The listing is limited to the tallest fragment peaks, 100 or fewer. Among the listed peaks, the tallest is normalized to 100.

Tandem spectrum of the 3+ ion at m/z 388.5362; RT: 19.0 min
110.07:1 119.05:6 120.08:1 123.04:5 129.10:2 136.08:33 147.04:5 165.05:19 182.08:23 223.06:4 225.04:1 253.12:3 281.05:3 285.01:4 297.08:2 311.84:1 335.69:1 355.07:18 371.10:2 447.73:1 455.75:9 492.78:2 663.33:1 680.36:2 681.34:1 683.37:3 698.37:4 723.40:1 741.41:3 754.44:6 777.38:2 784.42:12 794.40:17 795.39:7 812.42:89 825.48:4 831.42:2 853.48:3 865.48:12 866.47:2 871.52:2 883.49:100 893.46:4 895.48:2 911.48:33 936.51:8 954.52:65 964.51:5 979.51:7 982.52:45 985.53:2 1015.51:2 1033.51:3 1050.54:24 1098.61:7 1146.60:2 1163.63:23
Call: EQRRQNVAY (firm, 99%)
Modifications: none | Formula: C48H78N18O16 | Theoretical neutral mass: 1162.5843 Da | Share of listed intensity explained: 68% | Bonds covered: 4 of 8 | Residues whose order the peaks leave open: E1-Q5
Labelled peaks: 136.08 -> imm Y | 182.08 -> y1+ | 253.12 -> y2+ | 447.73 -> b7-NH3++ | 680.36 -> b5-H2O+ | 681.34 -> b5-NH3+ | 698.37 -> b5+ | 784.42 -> a6+ | 794.40 -> b6-H2O+ | 795.39 -> b6-NH3+ | 812.42 -> b6+ | 883.49 -> a7+ | 911.48 -> b7+ | 954.52 -> a8+ | 964.51 -> b8-H2O+ | 982.52 -> b8+

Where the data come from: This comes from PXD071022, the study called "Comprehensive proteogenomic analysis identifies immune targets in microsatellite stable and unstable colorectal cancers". The specimen is from Homo sapiens. Sample conditions: material: primary tumor tissue (colon); clinical group: colorectal adenocarcinoma; extract: HLA class I peptides (W6/32 immunoprecipitation). Measurement was carried out with no protease digestion. For these measurements the instrument was Orbitrap Ascend.